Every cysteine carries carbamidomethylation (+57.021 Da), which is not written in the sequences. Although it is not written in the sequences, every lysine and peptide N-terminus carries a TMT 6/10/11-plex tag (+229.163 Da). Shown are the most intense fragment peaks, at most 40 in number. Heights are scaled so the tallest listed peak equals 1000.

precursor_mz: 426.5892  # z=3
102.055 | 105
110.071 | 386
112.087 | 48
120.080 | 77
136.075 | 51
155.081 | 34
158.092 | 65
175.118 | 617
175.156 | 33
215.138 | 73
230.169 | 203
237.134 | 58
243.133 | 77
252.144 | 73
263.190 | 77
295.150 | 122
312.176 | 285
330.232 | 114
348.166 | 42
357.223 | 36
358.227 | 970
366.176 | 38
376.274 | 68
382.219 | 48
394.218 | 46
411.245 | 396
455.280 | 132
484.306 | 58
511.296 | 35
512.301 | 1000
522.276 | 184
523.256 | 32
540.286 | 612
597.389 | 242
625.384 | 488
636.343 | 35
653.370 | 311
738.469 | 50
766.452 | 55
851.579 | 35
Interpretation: QPGLLEVHR
Confidence in the match: 99%
Modifications: only the fixed ones; Molecular formula: C54[13C]4H97N16[15N]O15; Monoisotopic mass: 1276.7455 Da; Explained intensity: 93%; Bond coverage: 8 of 8; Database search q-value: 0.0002; Protein's organism: Nematostella vectensis; Observed mass: 1276.746 Da; Order not fixed by the main ion series: none
Peak annotations:
- b3+, 512.301
- b1+, 358.227
- y1+, 175.118
- y4+, 540.286
- b4+, 625.384
- y3+, 411.245
- immonium H, 110.071
- y5+, 653.370
- y2+, 312.176
- a4+, 597.389
- tag ion, 230.169
- y4-H2O+, 522.276
- b2+, 455.280
- y2-NH3+, 295.150
- a1+, 330.232
- immonium E, 102.055
- internal-LE, 243.133
- internal-LE-CO, 215.138
- y1-NH3+, 158.092
- a3+, 484.306
- internal-VH, 237.134
- y6+, 766.452
- b5+, 738.469
- immonium R-NH3, 112.087
- y3-NH3+, 394.218
- internal-EVH-H2O, 348.166
- internal-EVH, 366.176
- y5-NH3+, 636.343
- internal-PG, 155.081
- y4-NH3+, 523.256

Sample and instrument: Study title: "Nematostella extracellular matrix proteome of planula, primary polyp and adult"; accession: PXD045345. The sample was obtained from Nematostella vectensis. Experimental condition: material: decellularized mesoglea (extracellular matrix). Protease: trypsin. Mass spectrometer used: Q Exactive.